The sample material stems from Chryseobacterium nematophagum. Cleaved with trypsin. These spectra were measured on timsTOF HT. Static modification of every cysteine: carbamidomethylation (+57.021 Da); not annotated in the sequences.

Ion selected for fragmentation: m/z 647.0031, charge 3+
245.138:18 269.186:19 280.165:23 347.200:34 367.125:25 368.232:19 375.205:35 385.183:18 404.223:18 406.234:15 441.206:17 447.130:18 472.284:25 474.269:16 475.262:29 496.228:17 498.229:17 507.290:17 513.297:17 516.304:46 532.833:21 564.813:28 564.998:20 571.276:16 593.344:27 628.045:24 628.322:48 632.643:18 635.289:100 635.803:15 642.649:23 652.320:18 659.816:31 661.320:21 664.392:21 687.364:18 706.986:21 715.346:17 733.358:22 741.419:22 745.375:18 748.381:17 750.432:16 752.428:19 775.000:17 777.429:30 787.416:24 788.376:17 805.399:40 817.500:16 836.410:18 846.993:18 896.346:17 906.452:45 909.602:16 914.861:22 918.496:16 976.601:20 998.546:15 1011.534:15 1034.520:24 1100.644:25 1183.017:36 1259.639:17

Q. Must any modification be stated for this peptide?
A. No reportable modification.

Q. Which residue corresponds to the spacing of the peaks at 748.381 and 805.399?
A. The separation is 57.018, consistent with glycine (G) at residue mass 57.021.

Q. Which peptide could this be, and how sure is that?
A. VFNIFPSIDTGICAASAR
Estimated probability: 99%

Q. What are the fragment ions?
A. FNI internal 375.21, y4 404.22, b4 474.27, y5 475.26, y6 635.29, y13++ 659.82, y14++ 733.36, y7 748.38, b7-H2O 787.42, y8-NH3 788.38, y8 805.40, y9 906.45, b8 918.50

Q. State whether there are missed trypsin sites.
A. The peptide contains none.

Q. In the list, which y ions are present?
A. y4, y5, y6, y7, y8, y9, y13 and y14.

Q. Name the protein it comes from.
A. Thiol peroxidase (tpx, A0A3M7LAJ6), residues 49 to 66.

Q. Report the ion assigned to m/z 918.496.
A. That peak, m/z 918.496, is b8: the first 8 residues (VFNIFPSI), charge 1+.